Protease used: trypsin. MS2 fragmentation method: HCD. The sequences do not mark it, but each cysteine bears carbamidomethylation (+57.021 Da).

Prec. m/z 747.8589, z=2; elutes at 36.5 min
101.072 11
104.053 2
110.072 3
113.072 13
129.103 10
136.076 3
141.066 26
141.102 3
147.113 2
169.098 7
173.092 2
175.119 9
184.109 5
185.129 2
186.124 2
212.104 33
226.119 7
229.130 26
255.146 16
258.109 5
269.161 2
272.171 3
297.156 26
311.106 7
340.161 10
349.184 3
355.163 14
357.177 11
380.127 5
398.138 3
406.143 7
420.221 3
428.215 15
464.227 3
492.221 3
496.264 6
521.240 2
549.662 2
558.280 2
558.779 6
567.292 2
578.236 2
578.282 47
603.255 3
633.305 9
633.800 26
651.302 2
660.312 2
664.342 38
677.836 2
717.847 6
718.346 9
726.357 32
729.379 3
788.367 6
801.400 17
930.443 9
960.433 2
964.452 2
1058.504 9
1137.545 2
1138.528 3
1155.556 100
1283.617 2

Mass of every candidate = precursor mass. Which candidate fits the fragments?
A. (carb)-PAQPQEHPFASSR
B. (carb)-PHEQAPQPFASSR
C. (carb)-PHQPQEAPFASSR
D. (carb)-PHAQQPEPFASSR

(carb)-PAQPQEHPFASSR, choice A. For the b and y ions, the match counts are 15 for A, 7 for B, 7 for C and 7 for D.

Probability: 99%
Matched peaks:
m/z 101.072: immonium Q
m/z 110.072: immonium H
m/z 113.072: a1
m/z 141.066: b1
m/z 175.119: y1
m/z 184.109: a2
m/z 212.104: b2
m/z 226.119: QP internal
m/z 258.109: QE internal
m/z 297.156: AQP internal
m/z 340.161: b3
m/z 349.184: y3
m/z 355.163: PQE internal
m/z 420.221: y4
m/z 492.221: PQEH internal
m/z 521.240: y9-17^2
m/z 567.292: y5
m/z 578.282: y10^2
m/z 633.305: y11-18^2
m/z 633.800: y11-17^2
m/z 664.342: y6
m/z 677.836: y12^2
m/z 801.400: y7
m/z 930.443: y8
m/z 1058.504: y9
m/z 1137.545: y10-18
m/z 1138.528: y10-17
m/z 1155.556: y10
m/z 1283.617: y11